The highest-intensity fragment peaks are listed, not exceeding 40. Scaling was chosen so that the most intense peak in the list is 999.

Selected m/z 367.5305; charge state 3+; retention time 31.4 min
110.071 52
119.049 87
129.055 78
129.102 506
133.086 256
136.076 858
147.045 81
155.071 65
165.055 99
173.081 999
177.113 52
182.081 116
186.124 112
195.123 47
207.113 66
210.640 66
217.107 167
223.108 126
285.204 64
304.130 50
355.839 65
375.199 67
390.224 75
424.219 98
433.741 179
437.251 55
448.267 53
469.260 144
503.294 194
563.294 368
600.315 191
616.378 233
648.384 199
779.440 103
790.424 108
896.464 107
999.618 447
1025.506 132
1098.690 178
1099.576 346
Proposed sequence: YASYIKREA, 0.99
Modified residues: none | Elemental formula: C50H77N13O15 | Error: +3.1 ppm | Bonds covered: 6 of 8 | Protein match: DENN domain-containing protein 2D (DENND2D, Q9H6A0) | Location: 390-398
Peak labels: 136.08 = Y immonium; 207.11 = a2; 304.13 = b3-18; 375.20 = y3; 390.22 = y6^2; 433.74 = y7^2; 469.26 = y8^2; 503.29 = y4; 616.38 = y5; 779.44 = y6

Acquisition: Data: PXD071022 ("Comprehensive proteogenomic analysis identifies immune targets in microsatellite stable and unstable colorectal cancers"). The origin of the sample is Homo sapiens. Conditions of this sample: material: primary tumor tissue (colon); clinical group: colorectal adenocarcinoma; extract: HLA class I peptides (W6/32 immunoprecipitation). Protease treatment was omitted before the peptides were measured. Instrument for these spectra: Orbitrap Ascend.